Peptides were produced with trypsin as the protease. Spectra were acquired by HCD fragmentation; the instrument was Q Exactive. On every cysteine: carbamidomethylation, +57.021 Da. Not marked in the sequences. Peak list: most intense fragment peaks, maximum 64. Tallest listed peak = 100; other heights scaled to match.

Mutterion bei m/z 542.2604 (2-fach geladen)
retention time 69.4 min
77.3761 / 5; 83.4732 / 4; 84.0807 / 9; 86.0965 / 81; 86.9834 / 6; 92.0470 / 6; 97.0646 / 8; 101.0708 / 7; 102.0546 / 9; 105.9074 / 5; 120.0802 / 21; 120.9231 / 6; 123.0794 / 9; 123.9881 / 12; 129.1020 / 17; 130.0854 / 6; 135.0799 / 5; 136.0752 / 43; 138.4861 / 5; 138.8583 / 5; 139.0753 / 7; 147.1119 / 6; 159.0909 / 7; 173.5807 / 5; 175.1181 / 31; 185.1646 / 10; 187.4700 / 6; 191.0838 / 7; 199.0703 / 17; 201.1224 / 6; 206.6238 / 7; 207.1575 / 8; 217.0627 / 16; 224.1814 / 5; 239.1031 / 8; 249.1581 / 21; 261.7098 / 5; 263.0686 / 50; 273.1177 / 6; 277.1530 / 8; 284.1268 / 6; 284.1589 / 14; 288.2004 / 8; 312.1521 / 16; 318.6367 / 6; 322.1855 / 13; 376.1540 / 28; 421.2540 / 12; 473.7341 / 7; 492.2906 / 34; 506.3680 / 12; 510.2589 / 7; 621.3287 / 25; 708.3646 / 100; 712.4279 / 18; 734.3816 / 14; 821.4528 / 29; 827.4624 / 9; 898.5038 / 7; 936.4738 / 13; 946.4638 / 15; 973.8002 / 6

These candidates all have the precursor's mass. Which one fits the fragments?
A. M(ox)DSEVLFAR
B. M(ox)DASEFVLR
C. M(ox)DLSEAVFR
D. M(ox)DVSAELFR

(C)
Per candidate, the matched b and y ions number 4 for A, 5 for B, 10 for C and 5 for D.

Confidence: 0.99
Peak annotations:
ion	m/z
y6	708.36
imm L/I	86.10
b2	263.07
y4	492.29
y1	175.12
y7	821.45
b3	376.15
y5	621.33
imm F	120.08
b2-CH4SO	199.07
b3-CH4SO	312.15
y8	936.47
y2	322.19
y3	421.25
imm E	102.05
precursor-CH4SO²⁺	510.26
LS internal	201.12